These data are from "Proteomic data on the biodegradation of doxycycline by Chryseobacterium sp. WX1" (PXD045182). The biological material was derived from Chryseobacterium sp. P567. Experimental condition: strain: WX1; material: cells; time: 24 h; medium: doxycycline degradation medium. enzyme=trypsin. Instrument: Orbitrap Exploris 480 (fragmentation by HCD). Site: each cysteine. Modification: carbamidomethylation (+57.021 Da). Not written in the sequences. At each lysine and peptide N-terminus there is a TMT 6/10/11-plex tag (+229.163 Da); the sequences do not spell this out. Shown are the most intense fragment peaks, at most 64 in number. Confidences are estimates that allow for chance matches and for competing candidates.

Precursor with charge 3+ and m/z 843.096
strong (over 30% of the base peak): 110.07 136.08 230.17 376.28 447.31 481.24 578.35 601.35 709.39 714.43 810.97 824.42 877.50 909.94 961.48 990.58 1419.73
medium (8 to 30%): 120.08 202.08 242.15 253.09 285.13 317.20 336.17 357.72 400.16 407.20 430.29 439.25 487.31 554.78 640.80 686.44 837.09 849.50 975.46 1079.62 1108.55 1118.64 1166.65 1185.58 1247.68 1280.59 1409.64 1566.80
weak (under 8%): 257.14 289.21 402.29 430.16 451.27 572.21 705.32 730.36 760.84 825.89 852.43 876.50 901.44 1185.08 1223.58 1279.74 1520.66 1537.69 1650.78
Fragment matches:
- y1, 376.28
- y2, 447.31
- y3, 578.35
- y4, 709.39
- y5, 824.42
- y6, 961.48
- y6++, 481.24
- y7, 1108.55
- y7++, 554.78
- y8, 1223.58
- y9, 1280.59
- y9++, 640.80
- y10, 1409.64
- y10++, 705.32
- y11, 1537.69
- y12, 1650.78
- y12++, 825.89
- b1, 317.20
- b2, 430.29
- b3, 487.31
- b4, 601.35
- b5, 714.43
- b6, 877.50
- b7, 990.58
- b8, 1118.64
- b9, 1247.68
- b11, 1419.73
- b12, 1566.80
- b13++, 852.43
- b14++, 909.94
- b15++, 975.46
- y11-NH3, 1520.66
- y11-NH3++, 760.84
- b14-NH3++, 901.44
- a1, 289.21
- a2, 402.29
- a5, 686.44
- a6, 849.50
- precursor-H2O+++, 837.09
- int LQ, 242.15
- int HD, 253.09
- int FH-CO, 257.14
- int FH, 285.13
- int DFH, 400.16
- int QEGD, 430.16
- immonium H, 110.07
- immonium F, 120.08
- immonium Y, 136.08
- tag ion, 230.17
First choice: SIGNLYLQEGDFHDMMAK
Estimated confidence: 0.99
Other contenders: none close
Mods: only the fixed ones; Stretches of unproven order: none